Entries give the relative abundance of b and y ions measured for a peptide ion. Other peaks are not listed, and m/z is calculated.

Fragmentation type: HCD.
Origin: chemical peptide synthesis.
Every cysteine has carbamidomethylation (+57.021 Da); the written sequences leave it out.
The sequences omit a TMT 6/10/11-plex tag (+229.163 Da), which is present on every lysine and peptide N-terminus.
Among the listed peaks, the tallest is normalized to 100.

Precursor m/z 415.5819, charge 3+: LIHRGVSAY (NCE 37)
```text
182.081 <100> <y1>
253.118 <7> <y2>
297.202 <5> <b3(2+)>
343.254 <32> <b1>
375.253 <24> <b4(2+)>
403.764 <31> <b5(2+)>
453.298 <31> <b6(2+)>
456.338 <38> <b2>
496.814 <68> <b7(2+)>
532.332 <9> <b8(2+)>
593.397 <21> <b3>
652.341 <2> <y6>
905.588 <1> <b6>
```

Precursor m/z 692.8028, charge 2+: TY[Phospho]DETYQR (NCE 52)
```text
175.119 <100> <y1>
303.178 <20> <y2>
331.218 <34> <b1>
466.241 <9> <y3>
567.289 <13> <y4>
574.248 <12> <b2>
689.274 <64> <b3>
696.331 <13> <y5>
818.317 <16> <b4>
```

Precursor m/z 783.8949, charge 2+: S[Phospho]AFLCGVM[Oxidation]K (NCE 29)
```text
376.276 <97> <y1>
397.169 <100> <b1>
420.219 <5> <y5(2+)>
468.206 <18> <b2>
523.311 <43> <y2>
615.274 <59> <b3>
622.380 <12> <y3>
679.401 <47> <y4>
728.358 <68> <b4>
839.432 <64> <y5>
888.389 <9> <b5>
945.410 <8> <b6>
952.516 <34> <y6>
1044.479 <21> <b7>
1099.584 <26> <y7>
1170.621 <32> <y8>
```

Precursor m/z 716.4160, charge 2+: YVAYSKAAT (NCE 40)
```text
393.234 <100> <b1>
492.302 <58> <b2>
563.339 <63> <b3>
585.850 <18> <b6(2+)>
619.398 <15> <y4>
621.368 <26> <b7(2+)>
656.887 <13> <b8(2+)>
706.430 <18> <y5>
726.402 <27> <b4>
813.434 <21> <b5>
869.493 <16> <y6>
940.530 <20> <y7>
1039.599 <17> <y8>
```

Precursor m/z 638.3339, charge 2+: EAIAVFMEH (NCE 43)
```text
156.077 <79> <y1>
285.119 <5> <y2>
359.213 <18> <b1>
416.160 <3> <y3>
430.250 <39> <b2>
543.334 <52> <b3>
614.371 <100> <b4>
713.440 <52> <b5>
860.508 <14> <b6>
991.548 <1> <b7>
```

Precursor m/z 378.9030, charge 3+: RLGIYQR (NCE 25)
```text
175.119 <44> <y1>
193.639 <16> <b1(2+)>
233.624 <15> <y3(2+)>
250.181 <2> <b2(2+)>
278.692 <10> <b3(2+)>
290.166 <2> <y4(2+)>
303.178 <20> <y2>
335.234 <14> <b4(2+)>
386.271 <3> <b1>
416.766 <53> <b5(2+)>
466.241 <100> <y3>
480.795 <59> <b6(2+)>
579.325 <13> <y4>
636.346 <18> <y5>
669.461 <4> <b4>
749.430 <11> <y6>
832.524 <4> <b5>
```

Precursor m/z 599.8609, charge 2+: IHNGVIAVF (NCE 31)
```text
166.086 <5> <y1>
265.155 <7> <y2>
326.192 <56> <b4(2+)>
343.254 <1> <b1>
375.727 <100> <b5(2+)>
432.269 <84> <b6(2+)>
467.787 <55> <b7(2+)>
480.313 <5> <b2>
517.321 <2> <b8(2+)>
594.356 <3> <b3>
651.378 <9> <b4>
750.446 <33> <b5>
863.530 <11> <b6>
934.567 <16> <b7>
1033.636 <2> <b8>
```

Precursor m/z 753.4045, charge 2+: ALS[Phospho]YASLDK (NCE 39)
```text
301.207 <83> <b1>
376.276 <100> <y1>
414.291 <32> <b2>
491.303 <21> <y2>
604.387 <11> <y3>
691.419 <20> <y4>
762.456 <15> <y5>
925.519 <9> <y6>
```

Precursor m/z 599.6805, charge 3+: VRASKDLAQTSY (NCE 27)
```text
182.081 <25> <y1>
243.174 <2> <b2(2+)>
269.113 <23> <y2>
370.161 <7> <y3>
498.219 <3> <y4>
500.837 <3> <b5(2+)>
558.351 <100> <b6(2+)>
614.893 <10> <b7(2+)>
650.411 <22> <b8(2+)>
682.341 <9> <y6>
714.440 <55> <b9(2+)>
734.901 <3> <y11(2+)>
764.964 <34> <b10(2+)>
808.480 <21> <b11(2+)>
```

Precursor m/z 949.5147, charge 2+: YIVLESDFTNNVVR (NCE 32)
```text
175.119 <41> <y1>
274.187 <6> <y2>
373.256 <6> <y3>
393.234 <100> <b1>
487.299 <7> <y4>
506.318 <96> <b2>
601.342 <6> <y5>
605.386 <88> <b3>
702.389 <8> <y6>
718.470 <47> <b4>
753.402 <2> <y13(2+)>
847.513 <44> <b5>
849.458 <89> <y7>
934.545 <15> <b6>
964.485 <10> <y8>
1049.572 <52> <b7>
1051.517 <51> <y9>
1180.559 <47> <y10>
1196.640 <11> <b8>
1293.643 <67> <y11>
1297.688 <7> <b9>
1392.712 <69> <y12>
1411.731 <4> <b10>
1505.796 <50> <y13>
1525.774 <7> <b11>
1624.842 <6> <b12>
1723.910 <11> <b13>
```

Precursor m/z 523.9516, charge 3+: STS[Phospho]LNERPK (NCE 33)
```text
237.168 <20> <y2(2+)>
315.218 <34> <y3(2+)>
317.202 <6> <b1>
376.276 <12> <y1>
379.740 <14> <y4(2+)>
418.250 <3> <b2>
436.761 <15> <y5(2+)>
473.328 <100> <y2>
493.303 <63> <y6(2+)>
549.263 <5> <b7(2+)>
```

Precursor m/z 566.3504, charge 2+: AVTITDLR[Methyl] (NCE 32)
```text
189.135 <8> <y1>
301.207 <7> <b1>
302.219 <100> <y2>
400.276 <7> <b2>
501.323 <5> <b3>
614.407 <4> <b4>
715.455 <2> <b5>
732.425 <2> <y6>
830.482 <57> <b6>
831.493 <18> <y7>
943.566 <2> <b7>
```